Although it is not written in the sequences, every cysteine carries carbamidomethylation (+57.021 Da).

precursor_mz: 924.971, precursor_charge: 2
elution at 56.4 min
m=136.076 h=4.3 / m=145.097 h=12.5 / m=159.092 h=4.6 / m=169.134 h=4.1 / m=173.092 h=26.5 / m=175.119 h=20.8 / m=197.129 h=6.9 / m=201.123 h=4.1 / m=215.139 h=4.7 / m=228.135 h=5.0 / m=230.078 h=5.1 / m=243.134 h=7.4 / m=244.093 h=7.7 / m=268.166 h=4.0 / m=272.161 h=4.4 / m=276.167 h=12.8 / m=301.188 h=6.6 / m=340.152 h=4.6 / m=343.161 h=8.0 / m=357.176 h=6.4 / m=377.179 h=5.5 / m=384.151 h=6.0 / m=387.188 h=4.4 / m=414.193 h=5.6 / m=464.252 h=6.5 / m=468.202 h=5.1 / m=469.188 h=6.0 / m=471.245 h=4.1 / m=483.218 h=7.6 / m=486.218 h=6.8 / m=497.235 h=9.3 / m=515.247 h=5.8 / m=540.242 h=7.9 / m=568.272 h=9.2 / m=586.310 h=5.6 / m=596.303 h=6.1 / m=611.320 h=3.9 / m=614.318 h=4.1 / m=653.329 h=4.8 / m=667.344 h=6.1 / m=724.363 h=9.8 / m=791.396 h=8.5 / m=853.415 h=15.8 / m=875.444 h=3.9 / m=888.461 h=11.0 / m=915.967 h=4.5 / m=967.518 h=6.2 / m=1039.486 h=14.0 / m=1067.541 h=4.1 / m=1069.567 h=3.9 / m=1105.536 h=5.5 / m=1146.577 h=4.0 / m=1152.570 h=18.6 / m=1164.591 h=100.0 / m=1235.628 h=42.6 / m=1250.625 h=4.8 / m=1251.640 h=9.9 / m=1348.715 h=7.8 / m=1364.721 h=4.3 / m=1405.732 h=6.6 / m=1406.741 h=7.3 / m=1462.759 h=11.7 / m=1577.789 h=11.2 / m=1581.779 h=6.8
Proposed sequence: TAVDGGLAPTLEALYSDR, almost certain
Modifications: none | Formula: C80H129N21O29 | Bond coverage: 13 of 17 | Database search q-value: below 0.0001 | Protein: Sugar ABC transporter (Sugar-binding lipoprotein) (Maltodextrin-binding protein) (FRAAL3765, Q0RJA4) | Residues: 297-314 | Organism: Frankia alni | Stretches of unproven order: T1-A2, T10-E12, S16-D17
Labelled peaks: y1 +R = 175.12; y3 +SD = 377.18; y4 +Y = 540.24; y5 +L = 653.33; y6 +A = 724.36; y9 +TLE = 1067.54; y10 +P = 1164.59; y11 +A = 1235.63; y12 +L = 1348.72; y13 +G = 1405.73; y14 +G = 1462.76; y15 +D = 1577.79; b2 +TA = 173.09; b3 +V = 272.16; b4 +D = 387.19; b7 +GGL = 614.32; y10-H2O = 1146.58; b6-H2O = 483.22; b7-H2O = 596.30; b8-H2O = 667.34; a2 = 145.10; prec-H2O++ = 915.97; internal TL-H2O = 197.13; internal TL = 215.14; internal GGL = 228.14; internal DGG = 230.08; internal LE = 243.13; internal AVDG = 343.16; imm(Y) = 136.08; y13 isotope = 1406.74

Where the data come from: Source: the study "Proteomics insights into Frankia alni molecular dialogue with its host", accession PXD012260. Organism: Frankia alni ACN14a. Recorded for this sample: strain: ACN14a. Protein cleavage by trypsin. Instrument | Q Exactive.